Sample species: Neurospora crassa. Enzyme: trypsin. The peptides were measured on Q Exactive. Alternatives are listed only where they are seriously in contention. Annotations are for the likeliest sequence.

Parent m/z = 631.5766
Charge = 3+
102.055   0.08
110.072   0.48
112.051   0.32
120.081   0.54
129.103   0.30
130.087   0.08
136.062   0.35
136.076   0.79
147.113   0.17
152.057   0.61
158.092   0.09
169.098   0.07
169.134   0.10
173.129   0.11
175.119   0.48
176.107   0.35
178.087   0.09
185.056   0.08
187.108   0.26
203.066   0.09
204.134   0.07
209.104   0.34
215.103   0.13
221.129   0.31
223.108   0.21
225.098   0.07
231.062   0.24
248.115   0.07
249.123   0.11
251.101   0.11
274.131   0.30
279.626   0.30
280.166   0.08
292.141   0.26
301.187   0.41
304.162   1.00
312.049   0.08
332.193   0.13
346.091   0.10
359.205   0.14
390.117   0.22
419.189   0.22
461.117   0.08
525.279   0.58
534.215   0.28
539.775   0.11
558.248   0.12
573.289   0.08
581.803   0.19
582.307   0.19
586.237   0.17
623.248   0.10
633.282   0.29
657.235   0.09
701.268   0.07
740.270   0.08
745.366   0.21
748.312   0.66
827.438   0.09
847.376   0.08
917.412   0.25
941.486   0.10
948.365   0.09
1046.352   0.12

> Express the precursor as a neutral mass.
The value is 1891.708 Da, the product of (m/z − 1.00728) and 3.

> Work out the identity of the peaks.
immonium E at 102.055; immonium H at 110.072; y1-17 at 158.092; y1 at 175.119; b2 at 209.104; b3-98 at 292.141; y2 at 304.162; int(DDD) at 346.091; b3 at 390.117; y3 at 419.189; int(DDDD) at 461.117; y4 at 534.215; a5 at 558.248; b5 at 586.237; y5 at 633.282; int(PVDDDD) at 657.235; b6 at 701.268; y6 at 748.312; y7 at 847.376; b9-98 at 948.365; b9 at 1046.352

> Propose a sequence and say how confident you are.
HAT[Phospho]PVDDDDVDVDDER (prob. 99%)

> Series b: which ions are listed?
b2, b3, b5, b6 and b9.

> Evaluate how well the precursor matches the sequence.
m/z (calc) = 631.5776; error = -1.6 ppm.

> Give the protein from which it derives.
Rad50/SbcC-type AAA domain-containing protein (NCU02402, Q7S4N3), residues 52 to 67.

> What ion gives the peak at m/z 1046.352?
Ion: b9. m/z: 1046.352. Corresponds to the first 9 residues (HATPVDDDD), charge 1+.